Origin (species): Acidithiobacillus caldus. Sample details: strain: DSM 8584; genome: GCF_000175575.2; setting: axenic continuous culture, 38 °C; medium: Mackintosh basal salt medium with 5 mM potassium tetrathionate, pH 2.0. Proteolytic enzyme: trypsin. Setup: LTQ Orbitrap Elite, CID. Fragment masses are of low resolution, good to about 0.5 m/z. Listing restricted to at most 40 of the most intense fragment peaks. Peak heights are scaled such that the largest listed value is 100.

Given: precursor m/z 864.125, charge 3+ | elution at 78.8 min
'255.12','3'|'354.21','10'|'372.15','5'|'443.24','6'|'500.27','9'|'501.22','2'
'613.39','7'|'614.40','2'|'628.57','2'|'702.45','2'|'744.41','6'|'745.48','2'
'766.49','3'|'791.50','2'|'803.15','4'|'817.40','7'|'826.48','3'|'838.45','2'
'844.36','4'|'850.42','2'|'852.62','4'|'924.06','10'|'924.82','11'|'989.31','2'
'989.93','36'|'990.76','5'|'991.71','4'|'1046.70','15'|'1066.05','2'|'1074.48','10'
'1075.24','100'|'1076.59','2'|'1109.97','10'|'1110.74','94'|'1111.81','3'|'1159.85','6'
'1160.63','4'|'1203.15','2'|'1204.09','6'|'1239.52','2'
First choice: (carb)-AASVAGLMITTEAMITELPKKEDK
Confidence: tentative
Measured neutral mass: 2589.353 Da
Peak assignments: b(3)-H2O 255.12; b(4)-H2O 354.21; b(4) 372.15; b(5) 443.24; b(6) 500.27; b(7) 613.39; b(7) 13C 614.40; y(13)^2 766.49; b(16)^2 803.15; y(14)^2 817.40; y(16)^2 or b(18)^2 924.06; y(17)^2 989.93; y(19)^2 1074.48; y(20)^2 1109.97; y(21)^2 1159.85; y(22)^2 1203.15